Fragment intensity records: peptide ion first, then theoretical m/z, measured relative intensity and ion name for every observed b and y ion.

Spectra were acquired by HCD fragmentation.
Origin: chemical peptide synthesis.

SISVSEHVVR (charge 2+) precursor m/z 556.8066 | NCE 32
<p m="175.12" h="7.0"/> "y1";
<p m="201.12" h="28.0"/> "b2";
<p m="274.19" h="5.0"/> "y2";
<p m="288.16" h="14.0"/> "b3";
<p m="363.70" h="11.0"/> "y6²⁺";
<p m="373.26" h="5.0"/> "y3";
<p m="413.23" h="7.0"/> "y7²⁺";
<p m="456.75" h="36.0"/> "y8²⁺";
<p m="510.31" h="18.0"/> "y4";
<p m="513.29" h="5.0"/> "y9²⁺";
<p m="639.36" h="10.0"/> "y5";
<p m="726.39" h="59.0"/> "y6";
<p m="740.36" h="1.0"/> "b7";
<p m="825.46" h="18.0"/> "y7";
<p m="839.43" h="1.0"/> "b8";
<p m="912.49" h="100.0"/> "y8"

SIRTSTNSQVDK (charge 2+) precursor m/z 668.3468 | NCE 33
<p m="147.11" h="54.0"/> "y1";
<p m="201.12" h="10.0"/> "b2";
<p m="262.14" h="100.0"/> "y2";
<p m="357.22" h="13.0"/> "b3";
<p m="361.21" h="40.0"/> "y3";
<p m="380.70" h="10.0"/> "b7²⁺";
<p m="424.22" h="34.0"/> "b8²⁺";
<p m="458.27" h="3.0"/> "b4";
<p m="488.25" h="8.0"/> "b9²⁺";
<p m="489.27" h="6.0"/> "y4";
<p m="537.78" h="5.0"/> "b10²⁺";
<p m="545.30" h="4.0"/> "b5";
<p m="568.29" h="3.0"/> "y10²⁺";
<p m="576.30" h="8.0"/> "y5";
<p m="646.35" h="24.0"/> "b6";
<p m="690.34" h="5.0"/> "y6";
<p m="760.39" h="35.0"/> "b7";
<p m="791.39" h="4.0"/> "y7";
<p m="847.43" h="27.0"/> "b8";
<p m="878.42" h="7.0"/> "y8";
<p m="975.49" h="94.0"/> "b9";
<p m="979.47" h="12.0"/> "y9";
<p m="1074.55" h="53.0"/> "b10";
<p m="1189.58" h="71.0"/> "b11"

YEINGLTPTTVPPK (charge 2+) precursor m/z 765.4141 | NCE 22
<p m="244.17" h="4.0"/> "y2";
<p m="293.11" h="76.0"/> "b2";
<p m="341.22" h="100.0"/> "y3";
<p m="406.20" h="21.0"/> "b3";
<p m="440.29" h="3.0"/> "y4";
<p m="520.24" h="3.0"/> "b4";
<p m="577.26" h="4.0"/> "b5";
<p m="619.36" h="10.0"/> "y12²⁺";
<p m="690.35" h="10.0"/> "b6";
<p m="739.43" h="41.0"/> "y7";
<p m="791.39" h="5.0"/> "b7";
<p m="840.48" h="50.0"/> "y8";
<p m="953.57" h="12.0"/> "y9";
<p m="1010.59" h="24.0"/> "y10";
<p m="1124.63" h="27.0"/> "y11";
<p m="1189.61" h="13.0"/> "b11";
<p m="1237.72" h="10.0"/> "y12"

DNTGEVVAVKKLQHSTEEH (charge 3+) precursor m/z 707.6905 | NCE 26
<p m="156.08" h="35.5"/> "y1";
<p m="230.08" h="53.3"/> "b2";
<p m="285.12" h="22.2"/> "y2";
<p m="331.12" h="20.0"/> "b3";
<p m="388.15" h="5.6"/> "b4";
<p m="414.16" h="2.2"/> "y3";
<p m="490.73" h="3.3"/> "y8²⁺";
<p m="515.21" h="4.4"/> "y4";
<p m="517.19" h="15.6"/> "b5";
<p m="554.77" h="6.7"/> "y9²⁺";
<p m="602.24" h="12.2"/> "y5";
<p m="616.26" h="7.8"/> "b6";
<p m="618.82" h="16.7"/> "y10²⁺";
<p m="627.86" h="1.1"/> "b12²⁺";
<p m="668.35" h="20.0"/> "y11²⁺";
<p m="691.89" h="2.2"/> "b13²⁺";
<p m="703.87" h="63.3"/> "y12²⁺";
<p m="715.33" h="3.3"/> "b7";
<p m="739.30" h="14.4"/> "y6";
<p m="753.41" h="83.3"/> "y13²⁺";
<p m="760.41" h="3.3"/> "b14²⁺";
<p m="786.36" h="2.2"/> "b8";
<p m="802.94" h="58.9"/> "y14²⁺";
<p m="803.93" h="8.9"/> "b15²⁺";
<p m="867.46" h="22.2"/> "y15²⁺";
<p m="895.97" h="100.0"/> "y16²⁺";
<p m="918.98" h="8.9"/> "b17²⁺";
<p m="946.50" h="63.3"/> "y17²⁺";
<p m="980.44" h="7.8"/> "y8";
<p m="983.50" h="14.4"/> "b18²⁺";
<p m="1108.54" h="6.7"/> "y9";
<p m="1236.63" h="4.4"/> "y10";
<p m="1335.70" h="1.1"/> "y11";
<p m="1406.74" h="1.1"/> "y12"

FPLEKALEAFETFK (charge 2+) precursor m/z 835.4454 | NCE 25
<p m="147.11" h="19.0"/> "y1";
<p m="245.13" h="27.6"/> "b2";
<p m="294.18" h="24.1"/> "y2";
<p m="358.21" h="19.0"/> "b3";
<p m="395.23" h="32.8"/> "y3";
<p m="487.26" h="50.0"/> "b4";
<p m="524.27" h="15.5"/> "y4";
<p m="592.32" h="5.2"/> "y10²⁺";
<p m="615.35" h="44.8"/> "b5";
<p m="638.33" h="3.4"/> "b11²⁺";
<p m="656.84" h="12.1"/> "y11²⁺";
<p m="671.34" h="17.2"/> "y5";
<p m="686.39" h="31.0"/> "b6";
<p m="688.86" h="12.1"/> "b12²⁺";
<p m="713.38" h="27.6"/> "y12²⁺";
<p m="742.38" h="32.8"/> "y6";
<p m="761.91" h="100.0"/> "y13²⁺";
<p m="799.47" h="22.4"/> "b7";
<p m="871.42" h="39.6"/> "y7";
<p m="928.51" h="25.9"/> "b8";
<p m="984.50" h="50.0"/> "y8";
<p m="999.55" h="15.5"/> "b9";
<p m="1055.54" h="74.1"/> "y9";
<p m="1146.62" h="8.6"/> "b10";
<p m="1183.64" h="41.4"/> "y10";
<p m="1275.66" h="12.1"/> "b11";
<p m="1312.68" h="25.9"/> "y11";
<p m="1376.71" h="12.1"/> "b12";
<p m="1425.76" h="19.0"/> "y12";
<p m="1523.78" h="6.9"/> "b13"

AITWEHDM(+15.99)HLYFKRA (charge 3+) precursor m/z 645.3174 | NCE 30
<p m="185.13" h="35.0"/> "b2";
<p m="246.16" h="5.0"/> "y2";
<p m="286.18" h="13.0"/> "b3";
<p m="342.70" h="2.0"/> "y5²⁺";
<p m="374.25" h="4.0"/> "y3";
<p m="399.24" h="6.0"/> "y6²⁺";
<p m="467.77" h="3.0"/> "y7²⁺";
<p m="521.32" h="16.0"/> "y4";
<p m="541.28" h="13.0"/> "y8²⁺";
<p m="569.24" h="12.0"/> "b9²⁺";
<p m="598.80" h="7.0"/> "y9²⁺";
<p m="601.30" h="5.0"/> "b5";
<p m="625.78" h="3.0"/> "b10²⁺";
<p m="667.33" h="40.0"/> "y10²⁺";
<p m="684.38" h="43.0"/> "y5";
<p m="731.85" h="30.0"/> "y11²⁺";
<p m="738.36" h="2.0"/> "b6";
<p m="797.47" h="14.0"/> "y6";
<p m="824.89" h="38.0"/> "y12²⁺";
<p m="844.90" h="7.0"/> "b13²⁺";
<p m="853.38" h="7.0"/> "b7";
<p m="875.41" h="100.0"/> "y13²⁺";
<p m="931.95" h="2.0"/> "y14²⁺";
<p m="934.53" h="5.0"/> "y7";
<p m="1081.56" h="3.0"/> "y8";
<p m="1137.48" h="3.0"/> "b9";
<p m="1196.59" h="3.0"/> "y9"

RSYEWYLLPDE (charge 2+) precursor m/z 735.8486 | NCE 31
<p m="148.06" h="2.0"/> "y1";
<p m="263.09" h="16.0"/> "y2";
<p m="360.14" h="100.0"/> "y3";
<p m="443.20" h="2.0"/> "b6²⁺";
<p m="473.22" h="9.0"/> "y4";
<p m="499.74" h="1.0"/> "b7²⁺";
<p m="536.25" h="4.0"/> "b4";
<p m="722.33" h="6.0"/> "b5";
<p m="885.39" h="17.0"/> "b6";
<p m="998.47" h="32.0"/> "b7";
<p m="1111.56" h="65.0"/> "b8"

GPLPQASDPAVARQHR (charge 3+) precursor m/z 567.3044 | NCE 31
<p m="155.08" h="31.0"/> "b2";
<p m="175.12" h="7.0"/> "y1";
<p m="268.17" h="8.0"/> "b3";
<p m="467.77" h="64.0"/> "y8²⁺";
<p m="525.28" h="2.0"/> "y9²⁺";
<p m="568.80" h="8.0"/> "y10²⁺";
<p m="604.32" h="28.0"/> "y11²⁺";
<p m="668.35" h="15.0"/> "y12²⁺";
<p m="716.87" h="100.0"/> "y13²⁺";
<p m="773.42" h="9.0"/> "y14²⁺";
<p m="934.53" h="4.0"/> "y8"

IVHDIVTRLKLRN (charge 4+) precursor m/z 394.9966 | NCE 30
<p m="213.16" h="2.0"/> "b2";
<p m="233.13" h="1.0"/> "b4²⁺";
<p m="350.22" h="2.0"/> "b3";
<p m="400.27" h="7.0"/> "y6²⁺";
<p m="450.79" h="27.0"/> "y7²⁺";
<p m="455.61" h="100.0"/> "y11³⁺";
<p m="465.25" h="11.0"/> "b4";
<p m="488.63" h="16.0"/> "y12³⁺";
<p m="500.32" h="17.0"/> "y8²⁺";
<p m="556.87" h="21.0"/> "y9²⁺";
<p m="578.33" h="5.0"/> "b5";
<p m="614.38" h="62.0"/> "y10²⁺";
<p m="682.91" h="5.0"/> "y11²⁺"

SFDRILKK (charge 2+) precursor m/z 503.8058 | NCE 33
<p m="147.11" h="61.0"/> "y1";
<p m="235.11" h="7.0"/> "b2";
<p m="253.62" h="2.0"/> "b4²⁺";
<p m="275.21" h="18.0"/> "y2";
<p m="329.24" h="5.0"/> "y5²⁺";
<p m="350.13" h="3.0"/> "b3";
<p m="388.29" h="3.0"/> "y3";
<p m="430.75" h="2.0"/> "b7²⁺";
<p m="460.29" h="4.0"/> "y7²⁺";
<p m="501.38" h="2.0"/> "y4";
<p m="506.24" h="34.0"/> "b4";
<p m="619.32" h="26.0"/> "b5";
<p m="657.48" h="5.0"/> "y5";
<p m="732.40" h="60.0"/> "b6";
<p m="772.50" h="15.0"/> "y6";
<p m="860.50" h="100.0"/> "b7";
<p m="919.57" h="2.0"/> "y7"